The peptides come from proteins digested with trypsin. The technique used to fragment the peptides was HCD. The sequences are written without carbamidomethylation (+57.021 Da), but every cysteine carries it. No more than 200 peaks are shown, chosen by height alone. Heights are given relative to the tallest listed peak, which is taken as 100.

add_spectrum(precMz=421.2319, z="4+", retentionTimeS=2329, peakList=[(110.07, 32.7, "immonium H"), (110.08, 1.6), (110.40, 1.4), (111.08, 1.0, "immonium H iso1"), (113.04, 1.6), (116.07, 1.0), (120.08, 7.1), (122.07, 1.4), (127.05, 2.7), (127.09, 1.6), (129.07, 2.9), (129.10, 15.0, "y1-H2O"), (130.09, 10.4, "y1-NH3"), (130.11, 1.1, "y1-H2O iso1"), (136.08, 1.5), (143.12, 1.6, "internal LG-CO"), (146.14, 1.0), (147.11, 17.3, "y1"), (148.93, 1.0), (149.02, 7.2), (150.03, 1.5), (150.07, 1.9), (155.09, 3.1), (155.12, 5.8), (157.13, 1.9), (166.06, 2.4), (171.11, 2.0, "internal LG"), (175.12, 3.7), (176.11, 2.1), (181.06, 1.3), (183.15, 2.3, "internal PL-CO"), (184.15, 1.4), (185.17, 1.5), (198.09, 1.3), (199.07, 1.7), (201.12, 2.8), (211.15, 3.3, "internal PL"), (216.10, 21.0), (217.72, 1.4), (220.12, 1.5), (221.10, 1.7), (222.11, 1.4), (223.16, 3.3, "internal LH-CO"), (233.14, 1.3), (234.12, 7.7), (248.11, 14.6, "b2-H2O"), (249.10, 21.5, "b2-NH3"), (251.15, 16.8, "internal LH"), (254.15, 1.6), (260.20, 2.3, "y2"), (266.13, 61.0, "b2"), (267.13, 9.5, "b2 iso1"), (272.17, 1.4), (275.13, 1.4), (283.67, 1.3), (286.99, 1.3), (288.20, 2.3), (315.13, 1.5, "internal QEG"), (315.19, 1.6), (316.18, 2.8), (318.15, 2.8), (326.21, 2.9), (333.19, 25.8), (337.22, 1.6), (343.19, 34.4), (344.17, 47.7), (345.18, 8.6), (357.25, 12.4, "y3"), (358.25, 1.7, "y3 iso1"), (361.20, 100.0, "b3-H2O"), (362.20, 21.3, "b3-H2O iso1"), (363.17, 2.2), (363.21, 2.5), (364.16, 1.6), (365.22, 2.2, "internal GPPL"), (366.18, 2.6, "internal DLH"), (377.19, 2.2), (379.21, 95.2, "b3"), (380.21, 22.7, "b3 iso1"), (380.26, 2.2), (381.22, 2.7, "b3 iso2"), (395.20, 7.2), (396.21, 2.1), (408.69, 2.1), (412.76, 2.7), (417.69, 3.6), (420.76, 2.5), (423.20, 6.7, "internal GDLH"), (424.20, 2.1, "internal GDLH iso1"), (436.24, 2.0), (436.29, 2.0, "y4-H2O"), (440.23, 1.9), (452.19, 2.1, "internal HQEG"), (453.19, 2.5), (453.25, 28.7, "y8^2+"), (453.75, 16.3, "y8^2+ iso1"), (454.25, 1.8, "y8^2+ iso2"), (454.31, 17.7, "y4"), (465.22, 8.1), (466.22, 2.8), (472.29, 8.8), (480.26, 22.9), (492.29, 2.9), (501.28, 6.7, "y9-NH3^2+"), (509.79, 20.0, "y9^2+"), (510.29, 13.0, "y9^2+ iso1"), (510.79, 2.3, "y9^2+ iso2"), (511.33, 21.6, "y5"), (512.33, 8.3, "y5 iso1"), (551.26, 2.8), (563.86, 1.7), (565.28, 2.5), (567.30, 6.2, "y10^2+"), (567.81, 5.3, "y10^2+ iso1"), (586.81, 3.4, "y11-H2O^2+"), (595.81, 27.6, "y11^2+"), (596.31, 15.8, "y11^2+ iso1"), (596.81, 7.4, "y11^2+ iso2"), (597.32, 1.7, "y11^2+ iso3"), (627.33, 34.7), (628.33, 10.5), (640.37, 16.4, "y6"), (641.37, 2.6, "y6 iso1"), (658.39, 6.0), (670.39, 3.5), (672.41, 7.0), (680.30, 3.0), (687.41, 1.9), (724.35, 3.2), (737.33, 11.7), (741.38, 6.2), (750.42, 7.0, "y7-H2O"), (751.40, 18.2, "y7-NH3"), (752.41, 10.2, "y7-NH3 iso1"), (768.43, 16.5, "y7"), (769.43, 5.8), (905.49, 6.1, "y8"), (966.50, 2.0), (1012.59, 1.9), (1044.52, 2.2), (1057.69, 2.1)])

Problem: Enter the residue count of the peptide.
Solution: Its length is 15 residues.

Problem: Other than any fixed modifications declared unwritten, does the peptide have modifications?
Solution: Negative.

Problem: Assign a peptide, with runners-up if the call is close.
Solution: HQLLGDLHQEGPPLK, secure

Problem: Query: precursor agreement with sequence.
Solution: Expected m/z 421.2310; deviation +2.2 ppm.

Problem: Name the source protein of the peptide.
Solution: Microtubule-associated protein tau (MAPT, P10636), residues 190 to 204.

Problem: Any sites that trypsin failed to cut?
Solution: None.

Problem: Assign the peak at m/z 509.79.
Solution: Assignment for m/z 509.79: y9^2+, i.e. the last 9 residues (LHQEGPPLK), charge 2+.